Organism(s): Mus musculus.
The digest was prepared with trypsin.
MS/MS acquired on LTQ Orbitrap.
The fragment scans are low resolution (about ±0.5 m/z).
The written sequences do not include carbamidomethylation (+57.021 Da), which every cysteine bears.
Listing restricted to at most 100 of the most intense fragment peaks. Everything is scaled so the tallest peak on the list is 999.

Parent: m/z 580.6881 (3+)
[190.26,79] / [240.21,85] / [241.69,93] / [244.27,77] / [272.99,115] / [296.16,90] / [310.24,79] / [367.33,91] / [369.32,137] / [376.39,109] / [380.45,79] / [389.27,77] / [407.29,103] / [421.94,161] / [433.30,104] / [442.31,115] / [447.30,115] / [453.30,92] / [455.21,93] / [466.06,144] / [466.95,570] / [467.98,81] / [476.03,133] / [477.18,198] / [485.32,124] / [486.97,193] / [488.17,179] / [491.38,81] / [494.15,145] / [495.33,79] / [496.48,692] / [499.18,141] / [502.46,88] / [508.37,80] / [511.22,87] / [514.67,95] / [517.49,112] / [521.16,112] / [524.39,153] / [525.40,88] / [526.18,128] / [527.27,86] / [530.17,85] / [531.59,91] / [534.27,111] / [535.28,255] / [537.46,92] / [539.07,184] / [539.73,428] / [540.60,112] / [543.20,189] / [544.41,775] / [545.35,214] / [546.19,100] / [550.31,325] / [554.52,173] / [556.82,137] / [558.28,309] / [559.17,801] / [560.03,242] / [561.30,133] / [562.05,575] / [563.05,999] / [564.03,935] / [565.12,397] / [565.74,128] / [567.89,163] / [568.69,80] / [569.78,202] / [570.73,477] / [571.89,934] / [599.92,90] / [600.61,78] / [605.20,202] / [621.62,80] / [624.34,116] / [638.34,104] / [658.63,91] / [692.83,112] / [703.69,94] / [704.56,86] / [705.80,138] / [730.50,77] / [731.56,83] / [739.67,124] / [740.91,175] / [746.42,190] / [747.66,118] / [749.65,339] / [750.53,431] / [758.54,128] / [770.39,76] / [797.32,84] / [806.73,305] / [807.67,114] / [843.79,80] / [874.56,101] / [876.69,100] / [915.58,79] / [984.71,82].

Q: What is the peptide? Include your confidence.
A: KLISGIHPPPQKLPSK, 95%

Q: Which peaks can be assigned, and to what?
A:
ion	m/z
y9++	496.48
b7 or y14++	749.65
y15++	806.73
b5	499.18
b4	442.31
b10++	521.16
y11++	621.62

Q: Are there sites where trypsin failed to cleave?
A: After K1 and K12; 2 in total.

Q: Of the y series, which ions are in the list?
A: y9, y11 and y15.

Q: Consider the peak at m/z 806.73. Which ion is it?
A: m/z 806.73 is identified as y15++, representing the last 15 residues (LISGIHPPPQKLPSK), charge 2+.

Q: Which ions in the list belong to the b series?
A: b4, b5 and b10.